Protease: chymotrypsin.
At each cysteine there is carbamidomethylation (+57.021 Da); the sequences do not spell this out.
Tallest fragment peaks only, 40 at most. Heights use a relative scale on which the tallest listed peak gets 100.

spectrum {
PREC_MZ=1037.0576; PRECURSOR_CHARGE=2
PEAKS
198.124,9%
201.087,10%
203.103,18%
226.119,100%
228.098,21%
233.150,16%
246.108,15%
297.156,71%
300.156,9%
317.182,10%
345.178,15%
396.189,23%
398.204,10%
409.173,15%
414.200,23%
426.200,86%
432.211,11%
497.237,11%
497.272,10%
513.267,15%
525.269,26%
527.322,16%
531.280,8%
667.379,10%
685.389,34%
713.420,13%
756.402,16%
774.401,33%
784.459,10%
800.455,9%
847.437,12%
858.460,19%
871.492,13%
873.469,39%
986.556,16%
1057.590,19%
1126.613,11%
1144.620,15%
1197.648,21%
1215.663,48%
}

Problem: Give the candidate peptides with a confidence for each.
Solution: SSAVSVKDVLASAPQAEVTTL [0.99]

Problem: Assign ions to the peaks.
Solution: internal PQ-28 (198.124) | internal AE (201.087) | internal TT (203.103) | internal PQ (226.119) | b3-18 (228.098) | y2 (233.150) | b3 (246.108) | internal APQ (297.156) | internal AEV (300.156) | a4 (317.182) | b4 (345.178) | b5-18 (414.200) | internal PQAE (426.200) | b5 (432.211) | b6-18 (513.267) | internal PQAEV (525.269) | b6 (531.280) | b16^2 (756.402) | b8 (774.401) | y8 (858.460) | b9 (873.469) | b10 (986.556) | b11 (1057.590) | b12-18 (1126.613) | b12 (1144.620) | b13-18 (1197.648) | b13 (1215.663)

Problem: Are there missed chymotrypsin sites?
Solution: n = 1; after L10.